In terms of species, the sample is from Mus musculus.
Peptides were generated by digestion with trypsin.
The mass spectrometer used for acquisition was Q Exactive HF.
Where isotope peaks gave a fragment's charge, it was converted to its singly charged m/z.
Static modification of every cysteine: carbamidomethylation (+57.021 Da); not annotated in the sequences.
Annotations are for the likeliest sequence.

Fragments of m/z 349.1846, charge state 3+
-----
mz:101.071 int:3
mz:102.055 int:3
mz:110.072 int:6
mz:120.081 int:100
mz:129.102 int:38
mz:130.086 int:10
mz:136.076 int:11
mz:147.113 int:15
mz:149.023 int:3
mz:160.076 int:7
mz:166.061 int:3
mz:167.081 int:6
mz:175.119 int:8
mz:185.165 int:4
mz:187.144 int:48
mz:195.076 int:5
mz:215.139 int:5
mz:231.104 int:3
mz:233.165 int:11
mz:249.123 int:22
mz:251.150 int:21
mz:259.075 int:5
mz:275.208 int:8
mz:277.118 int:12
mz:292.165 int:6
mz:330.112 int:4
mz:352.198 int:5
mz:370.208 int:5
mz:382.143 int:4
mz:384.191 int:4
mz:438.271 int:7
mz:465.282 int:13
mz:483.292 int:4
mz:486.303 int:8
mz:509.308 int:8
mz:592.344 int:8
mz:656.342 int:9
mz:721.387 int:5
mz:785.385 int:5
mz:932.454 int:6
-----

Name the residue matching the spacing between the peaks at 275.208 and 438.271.
Here the gap is 163.063, a match for tyrosine (Y) with its residue mass of 163.063.

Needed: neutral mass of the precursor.
That works out to 1044.532 Da: (m/z − 1.00728) × 3.

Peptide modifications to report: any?
Yes, as follows: oxidation on M4.

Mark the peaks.
mz,ion
147.113,y1+ +K
275.208,y2+ +K
438.271,y3+ +Y
509.308,y4+ +A
656.342,y5+ +M(ox)
785.385,y6+ +E
932.454,y7+ +F
129.102,y1-H2O+
130.086,y1-NH3+
592.344,y5-CH4SO+
721.387,y6-CH4SO+
384.191,y6-H2O++
233.165,a2+
249.123,FE-CO internal
277.118,FE internal
292.165,YK internal
382.143,M(ox)AY internal
102.055,immonium E
120.081,immonium F
136.076,immonium Y

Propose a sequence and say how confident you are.
* LFEM(ox)AYKK	0.99

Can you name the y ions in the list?
y1, y2, y3, y4, y5, y6 and y7.